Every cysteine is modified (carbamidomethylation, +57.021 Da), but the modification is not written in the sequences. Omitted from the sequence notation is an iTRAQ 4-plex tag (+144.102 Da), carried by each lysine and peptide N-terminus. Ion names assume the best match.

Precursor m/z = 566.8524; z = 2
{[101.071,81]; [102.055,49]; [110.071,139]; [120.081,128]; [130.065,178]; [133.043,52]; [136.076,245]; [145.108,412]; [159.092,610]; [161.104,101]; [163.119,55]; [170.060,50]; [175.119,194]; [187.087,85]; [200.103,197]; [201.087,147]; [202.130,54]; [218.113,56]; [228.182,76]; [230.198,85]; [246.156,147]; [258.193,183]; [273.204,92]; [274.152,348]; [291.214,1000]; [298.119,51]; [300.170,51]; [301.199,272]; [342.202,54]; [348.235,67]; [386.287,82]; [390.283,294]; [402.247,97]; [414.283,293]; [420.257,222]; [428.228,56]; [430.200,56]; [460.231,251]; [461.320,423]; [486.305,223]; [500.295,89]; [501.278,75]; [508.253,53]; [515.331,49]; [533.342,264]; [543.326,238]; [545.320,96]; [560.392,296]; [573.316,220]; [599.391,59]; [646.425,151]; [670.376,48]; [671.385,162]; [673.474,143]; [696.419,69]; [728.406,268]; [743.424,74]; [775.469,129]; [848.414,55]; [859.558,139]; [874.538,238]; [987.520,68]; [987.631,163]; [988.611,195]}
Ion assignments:
  291.214 y1 +K
  390.283 y2 +V
  461.320 y3 +A
  560.392 y4 +V
  673.474 y5 +L
  859.558 y6 +W
  274.152 b1 +E
  460.231 b2 +W
  573.316 b3 +L
  743.424 b5 +VA
  273.204 y1-H2O
  246.156 a1
  545.320 a3
  102.055 imm(E)
  159.092 imm(W)
  145.108 cleaved tag
Candidate sequences:
* EWLVAVK | near certain
Modified residues: only the fixed ones | Formula: C49[13C]6H89N11[15N]2O12 | Calculated mass: 1131.6896 Da | Mass error: +0.6 ppm | Matched intensity: 43% | Bonds covered: 6 of 6 | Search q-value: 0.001 | Protein match: Procollagen galactosyltransferase 1 (Colgalt1, Q8K297) | Residues: 98-104 | Species: Mus musculus | Order taken from the database: none

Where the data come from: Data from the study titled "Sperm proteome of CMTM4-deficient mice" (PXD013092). Organism(s): Mus musculus. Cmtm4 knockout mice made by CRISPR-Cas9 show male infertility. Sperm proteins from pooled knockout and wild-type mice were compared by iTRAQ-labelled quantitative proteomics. Experimental condition: material: sperm; itraq mix: Cmtm4 knockout and wild type. Enzyme used for proteolysis: trypsin. The measurements were made on Q Exactive.